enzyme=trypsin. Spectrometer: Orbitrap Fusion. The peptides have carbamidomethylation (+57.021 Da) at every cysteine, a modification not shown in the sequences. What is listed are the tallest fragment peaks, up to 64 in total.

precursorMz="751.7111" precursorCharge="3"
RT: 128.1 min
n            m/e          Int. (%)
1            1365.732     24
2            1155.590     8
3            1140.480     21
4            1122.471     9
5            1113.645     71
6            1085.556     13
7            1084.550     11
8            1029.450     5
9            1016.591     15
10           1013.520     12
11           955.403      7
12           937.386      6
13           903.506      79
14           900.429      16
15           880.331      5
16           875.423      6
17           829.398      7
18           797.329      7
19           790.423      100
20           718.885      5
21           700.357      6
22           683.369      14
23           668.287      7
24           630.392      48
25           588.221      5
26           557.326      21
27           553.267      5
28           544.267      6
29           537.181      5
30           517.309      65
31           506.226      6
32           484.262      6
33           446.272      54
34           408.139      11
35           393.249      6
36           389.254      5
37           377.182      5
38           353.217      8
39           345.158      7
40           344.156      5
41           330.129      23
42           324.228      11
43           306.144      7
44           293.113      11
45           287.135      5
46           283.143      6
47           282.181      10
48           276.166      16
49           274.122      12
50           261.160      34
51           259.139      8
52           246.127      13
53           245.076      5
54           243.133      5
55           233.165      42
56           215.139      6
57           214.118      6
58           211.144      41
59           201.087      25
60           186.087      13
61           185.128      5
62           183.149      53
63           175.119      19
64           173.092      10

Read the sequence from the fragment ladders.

The precursor sits at m/z 751.7111 with charge 3+, so the neutral mass is 2252.111 Da.

We read the y series from the C-terminus, starting from water plus a proton (19.018):
y1 175.119: +156.101 = R
y2 276.166: +101.047 = T
y3 389.254: +113.088 = L/I
y4 446.272: +57.018 = G
y5 517.309: +71.037 = A
y6 630.392: +113.083 = L/I
y7 790.423: +160.031 = C(+57.02)
y8 903.506: +113.083 = L/I
y9 1016.591: +113.085 = L/I
y10 1113.645: +97.054 = P
End of the y ladder to MH+: 1139.47 = a stretch of undetermined residues

b series, read from the N-terminus, beginning at a proton (1.007):
b2 261.160: +260.153 = a gap consistent with F + L/I
b4 553.267: +292.107 = a gap consistent with E + Y
b5 668.287: +115.020 = D
b6 797.329: +129.042 = E
b8 955.403: +158.074 = a gap consistent with A + S, or G + T
b10 1140.480: +185.077 = a gap consistent with A + N, or G + Q

Result: {260.153}{292.107}DE{158.074}{185.077}PLLCLAGLTR, incomplete where a mass is shown. Read L as L or I.

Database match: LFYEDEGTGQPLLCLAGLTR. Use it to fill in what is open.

Gap 260.153 -> LF (260.152)
Gap 292.107 -> YE (292.106)
Gap 158.074 -> GT (158.069)
Gap 185.077 -> GQ (185.080)
Its calculated mass is 2252.115 Da, and the precursor gives 2252.111.

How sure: 0.99
Identified fragments:
- y1, 175.119
- int(PL-28), 183.149
- int(LA), 185.128
- int(GQ), 186.087
- int(PL), 211.144
- int(LT), 215.139
- a2, 233.165
- int(ED), 245.076
- int(LC-28), 246.127
- y2-17, 259.139
- b2, 261.160
- int(LC), 274.122
- y2, 276.166
- int(TGQ), 287.135
- int(YE), 293.113
- int(PLL), 324.228
- int(GTGQ), 344.156
- int(CLA), 345.158
- y3, 389.254
- int(YED), 408.139
- y4, 446.272
- int(PLLC), 484.262
- y5, 517.309
- int(YEDE), 537.181
- b4, 553.267
- y10(2+), 557.326
- y6, 630.392
- b5, 668.287
- y7, 790.423
- b6, 797.329
- y8, 903.506
- b8-18, 937.386
- b8, 955.403
- y9, 1016.591
- y10, 1113.645
- b10-18, 1122.471
- b10, 1140.480
Probably mixed in: AEEIAAAYAPLAALAEGVHMTR, 3+, precursor 752.39. Ions: b2 201.087, b3 330.129, y4 544.267, y6 700.357, y7 829.398, y8 900.429, y9 1013.520, y10 1084.550, y11 1155.590, y13 1365.732